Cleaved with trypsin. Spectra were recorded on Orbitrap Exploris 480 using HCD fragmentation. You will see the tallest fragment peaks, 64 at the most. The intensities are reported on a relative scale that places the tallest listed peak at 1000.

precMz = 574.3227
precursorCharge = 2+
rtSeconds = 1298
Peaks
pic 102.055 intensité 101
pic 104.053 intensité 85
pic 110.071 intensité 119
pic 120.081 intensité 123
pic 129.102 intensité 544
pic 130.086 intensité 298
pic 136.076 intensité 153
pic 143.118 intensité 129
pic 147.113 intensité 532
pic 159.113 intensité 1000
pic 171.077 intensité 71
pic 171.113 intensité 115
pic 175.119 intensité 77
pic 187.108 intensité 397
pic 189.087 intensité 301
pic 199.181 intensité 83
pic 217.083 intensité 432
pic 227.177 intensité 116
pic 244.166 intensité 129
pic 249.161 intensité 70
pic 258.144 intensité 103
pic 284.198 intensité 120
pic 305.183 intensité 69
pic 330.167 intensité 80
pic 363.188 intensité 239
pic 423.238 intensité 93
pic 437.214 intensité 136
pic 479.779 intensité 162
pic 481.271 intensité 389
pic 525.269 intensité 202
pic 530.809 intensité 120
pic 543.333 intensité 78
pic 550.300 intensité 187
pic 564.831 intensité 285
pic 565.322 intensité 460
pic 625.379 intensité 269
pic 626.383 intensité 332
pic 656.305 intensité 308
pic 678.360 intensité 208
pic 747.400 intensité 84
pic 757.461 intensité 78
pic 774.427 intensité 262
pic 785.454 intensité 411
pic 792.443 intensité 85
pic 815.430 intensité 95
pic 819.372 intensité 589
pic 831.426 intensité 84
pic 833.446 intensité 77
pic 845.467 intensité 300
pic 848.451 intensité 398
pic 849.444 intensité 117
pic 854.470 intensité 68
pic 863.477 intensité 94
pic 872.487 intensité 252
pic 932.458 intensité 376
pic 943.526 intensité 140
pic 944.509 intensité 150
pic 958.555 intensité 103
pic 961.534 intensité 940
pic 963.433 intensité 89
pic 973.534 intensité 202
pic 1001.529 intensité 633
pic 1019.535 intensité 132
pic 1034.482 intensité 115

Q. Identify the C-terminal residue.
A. K = lysine.

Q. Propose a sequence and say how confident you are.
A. SVLSRLESEK 0.99

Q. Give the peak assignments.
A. 102.055 Imm-E, 129.102 y1-H2O+, 130.086 y1-NH3+, 147.113 y1+, 159.113 a2+, 187.108 b2+, 258.144 y2-H2O+, 363.188 y3+, 481.271 y8++, 530.809 y9++, 757.461 a7+, 785.454 b7+, 831.426 y7-NH3+, 848.451 y7+, 854.470 b8-H2O+, 872.487 b8+, 943.526 y8-H2O+, 944.509 y8-NH3+, 961.534 y8+, 973.534 a9+, 1001.529 b9+
Probable co-eluting peptide: SEIYMGYGTK/2 at m/z 574.77, with 217.083 b2+, 305.183 y3+, 330.167 b3+, 525.269 y5+, 656.305 y6+, 819.372 y7+, 932.458 y8+